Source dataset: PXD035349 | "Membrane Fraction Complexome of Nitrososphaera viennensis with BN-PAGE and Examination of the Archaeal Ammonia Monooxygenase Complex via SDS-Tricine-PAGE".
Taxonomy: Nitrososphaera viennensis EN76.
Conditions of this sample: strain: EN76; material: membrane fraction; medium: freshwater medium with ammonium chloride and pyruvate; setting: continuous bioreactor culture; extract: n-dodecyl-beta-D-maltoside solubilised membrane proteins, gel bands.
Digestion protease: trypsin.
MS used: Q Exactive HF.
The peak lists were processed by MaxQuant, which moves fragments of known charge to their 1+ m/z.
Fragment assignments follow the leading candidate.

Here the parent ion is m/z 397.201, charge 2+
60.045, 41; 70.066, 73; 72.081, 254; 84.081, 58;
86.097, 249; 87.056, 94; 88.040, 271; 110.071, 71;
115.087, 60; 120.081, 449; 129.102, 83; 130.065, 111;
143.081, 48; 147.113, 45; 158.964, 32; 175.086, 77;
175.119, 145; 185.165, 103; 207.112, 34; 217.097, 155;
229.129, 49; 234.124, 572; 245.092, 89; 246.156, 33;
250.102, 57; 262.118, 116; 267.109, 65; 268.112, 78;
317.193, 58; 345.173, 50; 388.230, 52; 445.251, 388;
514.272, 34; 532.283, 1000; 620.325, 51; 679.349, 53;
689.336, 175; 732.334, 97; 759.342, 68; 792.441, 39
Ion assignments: y1 175.119 | y2 246.156 | y3 317.193 | y4 388.230 | y5 445.251 | y6 532.283 | y7 679.349 | b2 262.118 | y2-17 229.129 | y6-18 514.272 | b2-17 245.092 | a1 87.056 | a2 234.124 | int(AA-28) 115.087 | int(AA) 143.081 | imm(S) 60.045 | imm(F) 120.081
Suggested sequence: NFSGAAAR
Estimated confidence: 99%
Could also be: none
Modifications: none | Share of listed intensity explained: 59% | Bond coverage: 7 of 7 | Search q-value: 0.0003 | Protein match: Putative mechanosensitive ion channel MscS (mscS, A0A060HKT3) | Location: 177-184